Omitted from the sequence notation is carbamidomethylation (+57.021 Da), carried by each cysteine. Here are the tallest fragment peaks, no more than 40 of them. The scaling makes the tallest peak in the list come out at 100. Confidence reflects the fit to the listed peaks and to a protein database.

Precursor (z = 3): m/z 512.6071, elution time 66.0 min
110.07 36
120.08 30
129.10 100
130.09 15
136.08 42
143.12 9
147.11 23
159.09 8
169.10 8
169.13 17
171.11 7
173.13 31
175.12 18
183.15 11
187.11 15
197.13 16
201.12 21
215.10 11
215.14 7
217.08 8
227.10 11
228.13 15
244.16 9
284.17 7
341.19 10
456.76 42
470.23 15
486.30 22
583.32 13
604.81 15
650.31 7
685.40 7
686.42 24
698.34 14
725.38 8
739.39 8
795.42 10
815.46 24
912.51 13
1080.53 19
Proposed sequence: VDIKGPDLDIEGHK
Est. probability: 99%
Mods: none
Chemical formula: C67H110N18O23
Mass error: +0.2 ppm
Bond coverage: 10 of 13
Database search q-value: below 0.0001
Protein match: AHNAK nucleoprotein (AHNAK, A0A671VWS5)
Precursor neutral mass: 1534.799 Da
Residues the ladder does not order: V1-D2, G5-D7
Fragment annotation: 147.11 -> y1 | 284.17 -> y2 | 341.19 -> y3 | 470.23 -> y4 | 583.32 -> y5 | 698.34 -> y6 | 1080.53 -> y10 | 604.81 -> y11^2+ | 215.10 -> b2 | 725.38 -> b7 | 129.10 -> y1-18 | 130.09 -> y1-17 | 187.11 -> a2 | 110.07 -> imm H

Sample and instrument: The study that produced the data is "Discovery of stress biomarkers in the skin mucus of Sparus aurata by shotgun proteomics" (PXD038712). The biological source of the sample is Sparus aurata. Conditions of this sample: material: skin mucus; treatment: hypoxia. The digesting enzyme was trypsin. Acquired on Q Exactive.